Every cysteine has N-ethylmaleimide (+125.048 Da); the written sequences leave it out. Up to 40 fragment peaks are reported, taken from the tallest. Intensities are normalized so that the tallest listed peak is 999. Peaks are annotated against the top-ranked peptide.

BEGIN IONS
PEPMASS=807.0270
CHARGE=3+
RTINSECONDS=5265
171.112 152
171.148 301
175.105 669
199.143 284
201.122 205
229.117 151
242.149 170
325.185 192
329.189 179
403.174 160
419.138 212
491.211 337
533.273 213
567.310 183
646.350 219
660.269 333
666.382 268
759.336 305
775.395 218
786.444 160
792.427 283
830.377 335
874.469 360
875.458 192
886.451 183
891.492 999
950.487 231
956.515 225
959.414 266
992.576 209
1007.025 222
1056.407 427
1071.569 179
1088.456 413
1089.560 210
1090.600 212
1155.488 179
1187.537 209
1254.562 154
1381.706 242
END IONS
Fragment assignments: y2 = 403.174; y4 = 660.269; y5 = 759.336; y6 = 830.377; y7 = 959.414; y8 = 1088.456
Best hit: MDADLSQLQTEVEEAVQECR (confidence 90%)
PTMs: only the fixed ones; Calculated mass: 2418.0679 Da; Precursor mass error: -3.6 ppm; Matched intensity: 17%; Backbone bonds with an ion: 6 of 19; Neutral mass: 2418.059 Da; Order not shown by the fragments: M1-V12, Q17-E18, C19-R20

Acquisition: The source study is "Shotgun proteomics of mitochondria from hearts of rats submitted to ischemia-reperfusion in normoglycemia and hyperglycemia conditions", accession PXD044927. Sample organism: Rattus norvegicus. Study of how hyperglycemia affects heart sensitivity to ischemia-reperfusion. Isolated rat hearts were perfused ex vivo with normoglycemic or hyperglycemic Krebs-Henseleit buffer and submitted to ischemia-reperfusion, and cardiac mitochondria were analysed by label-free shotgun proteomics. Sample conditions: material: cardiac mitochondria; treatment: ex vivo ischemia-reperfusion; medium: hyperglycemic Krebs-Henseleit buffer. The proteins were cleaved with trypsin. What were the spectra measured on? Q Exactive HF.